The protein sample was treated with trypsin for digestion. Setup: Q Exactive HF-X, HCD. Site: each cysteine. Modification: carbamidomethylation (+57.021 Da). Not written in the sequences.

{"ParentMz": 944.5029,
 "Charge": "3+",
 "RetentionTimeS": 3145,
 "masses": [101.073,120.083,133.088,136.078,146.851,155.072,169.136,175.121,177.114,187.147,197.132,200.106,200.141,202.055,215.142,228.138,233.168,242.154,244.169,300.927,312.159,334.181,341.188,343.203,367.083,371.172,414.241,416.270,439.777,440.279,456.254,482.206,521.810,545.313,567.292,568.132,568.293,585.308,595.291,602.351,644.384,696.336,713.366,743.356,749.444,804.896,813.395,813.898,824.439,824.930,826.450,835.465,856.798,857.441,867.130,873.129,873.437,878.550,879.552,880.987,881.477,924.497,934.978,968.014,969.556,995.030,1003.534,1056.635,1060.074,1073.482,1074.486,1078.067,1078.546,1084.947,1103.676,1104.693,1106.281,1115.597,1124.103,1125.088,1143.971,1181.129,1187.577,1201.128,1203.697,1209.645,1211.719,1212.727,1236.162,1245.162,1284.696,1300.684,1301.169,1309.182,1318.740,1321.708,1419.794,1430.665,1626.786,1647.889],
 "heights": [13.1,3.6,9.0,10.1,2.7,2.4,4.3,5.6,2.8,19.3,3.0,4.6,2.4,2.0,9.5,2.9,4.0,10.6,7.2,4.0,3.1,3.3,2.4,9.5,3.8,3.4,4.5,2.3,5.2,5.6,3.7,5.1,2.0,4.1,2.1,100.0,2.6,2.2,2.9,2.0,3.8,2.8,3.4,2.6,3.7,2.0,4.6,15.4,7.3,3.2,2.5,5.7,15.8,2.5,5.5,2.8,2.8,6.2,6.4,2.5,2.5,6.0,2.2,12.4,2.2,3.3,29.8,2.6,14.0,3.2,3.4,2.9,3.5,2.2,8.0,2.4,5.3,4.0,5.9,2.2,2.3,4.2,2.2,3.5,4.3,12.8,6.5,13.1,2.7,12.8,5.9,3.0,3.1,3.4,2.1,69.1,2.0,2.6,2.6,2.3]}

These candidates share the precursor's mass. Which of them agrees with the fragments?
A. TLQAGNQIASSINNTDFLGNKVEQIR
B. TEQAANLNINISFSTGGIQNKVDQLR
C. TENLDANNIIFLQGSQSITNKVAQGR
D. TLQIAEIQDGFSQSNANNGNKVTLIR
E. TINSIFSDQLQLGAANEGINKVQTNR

A fits best.

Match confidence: 0.99
Peak identities:
m/z 101.073: immonium Q
m/z 120.083: immonium F
m/z 175.121: y1
m/z 187.147: a2
m/z 197.132: b2-H2O
m/z 215.142: b2
m/z 343.203: b3
m/z 371.172: QAGN internal
m/z 414.241: b4
m/z 416.270: y3
m/z 545.313: y4
m/z 567.292: b6-H2O
m/z 585.308: b6
m/z 602.351: y10++
m/z 644.384: y5
m/z 696.336: b7-NH3
m/z 713.366: b7
m/z 824.439: y14++
m/z 826.450: b8
m/z 873.129: y24+++
m/z 880.987: y15++
m/z 924.497: y16++
m/z 968.014: y17++
m/z 995.030: y18-NH3++
m/z 1003.534: y18++
m/z 1056.635: y9
m/z 1060.074: y19++
m/z 1115.597: y20-NH3++
m/z 1124.103: y20++
m/z 1181.129: y21++
m/z 1201.128: y22-NH3++
m/z 1203.697: y10
m/z 1209.645: y22++
m/z 1236.162: y23-H2O++
m/z 1245.162: y23++
m/z 1300.684: y24-NH3++
m/z 1309.182: y24++
m/z 1318.740: y11
m/z 1419.794: y12
m/z 1647.889: y14